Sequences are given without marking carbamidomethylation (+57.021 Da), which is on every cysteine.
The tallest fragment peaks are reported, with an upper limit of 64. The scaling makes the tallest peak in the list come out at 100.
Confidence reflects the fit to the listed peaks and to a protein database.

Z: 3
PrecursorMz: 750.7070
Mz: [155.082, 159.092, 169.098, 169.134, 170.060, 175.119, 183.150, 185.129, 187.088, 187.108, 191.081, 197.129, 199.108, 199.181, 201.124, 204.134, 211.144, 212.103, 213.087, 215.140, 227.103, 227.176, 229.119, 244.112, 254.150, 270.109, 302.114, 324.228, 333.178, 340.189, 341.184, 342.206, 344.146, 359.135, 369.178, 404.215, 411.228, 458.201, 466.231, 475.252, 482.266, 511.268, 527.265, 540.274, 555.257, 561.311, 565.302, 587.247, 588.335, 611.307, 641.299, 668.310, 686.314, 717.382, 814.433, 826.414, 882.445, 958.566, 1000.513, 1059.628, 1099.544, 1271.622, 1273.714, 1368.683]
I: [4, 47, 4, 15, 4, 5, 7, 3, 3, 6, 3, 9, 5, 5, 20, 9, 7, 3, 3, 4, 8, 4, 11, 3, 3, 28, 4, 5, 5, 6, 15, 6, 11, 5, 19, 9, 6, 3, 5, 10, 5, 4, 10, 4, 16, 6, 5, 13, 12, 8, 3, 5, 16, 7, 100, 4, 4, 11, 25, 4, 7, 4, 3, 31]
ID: DLDWGVPVPGDVWPELAAEGK
Confidence: very strong
Alternatives: none
Modified residues: none
Chemical formula: C104H152N24O32
Calculated mass: 2249.1004 Da
Precursor error: -0.6 ppm
Backbone bonds with an ion: 14 of 20
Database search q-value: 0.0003
From protein: Methionine--tRNA ligase (metG, A0ABY3Z3T8)
Position in protein: 235-255
Neutral mass: 2249.099 Da
Residues the ladder does not order: D1-L2, W4-G5, P7-V8, G10-V12, G20-K21
Identified fragments:
- 814.433: y8
- 159.092: imm W
- 1368.683: y13
- 270.109: internal PGD
- 1000.513: y9
- 201.124: a2
- 369.178: internal VPGD
- 686.314: b6
- 555.257: internal PGDVW
- 169.134: internal VP-CO
- 587.247: b5
- 588.335: y6
- 344.146: b3
- 229.119: b2
- 475.252: y5
- 197.129: internal VP
- 204.134: y2
- 404.215: y4
- 611.307: internal PELAAE
- 227.103: internal PE
- 717.382: y7
- 411.228: internal PELA
- 340.189: internal PEL
- 187.108: y2-NH3
- 359.135: internal DWG
- 668.310: b6-H2O
- 565.302: internal PVPGDV
- 482.266: internal PELAA
- 333.178: y3
- 199.108: internal PE-CO
- 466.231: internal PVPGD
- 882.445: b8
- 155.082: internal PG
- 302.114: internal DW
- 1271.622: y12
- 458.201: internal DWGV
- 254.150: internal GVP
- 185.129: internal LA

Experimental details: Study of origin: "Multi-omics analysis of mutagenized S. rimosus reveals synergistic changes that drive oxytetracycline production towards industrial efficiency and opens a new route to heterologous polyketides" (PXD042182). Organism(s): Streptomyces rimosus subsp. rimosus. Recorded for this sample: material: cells. Digest: trypsin. Instrument for these spectra: Q Exactive HF. The peak lists were processed by MaxQuant, which moves fragments of known charge to their 1+ m/z.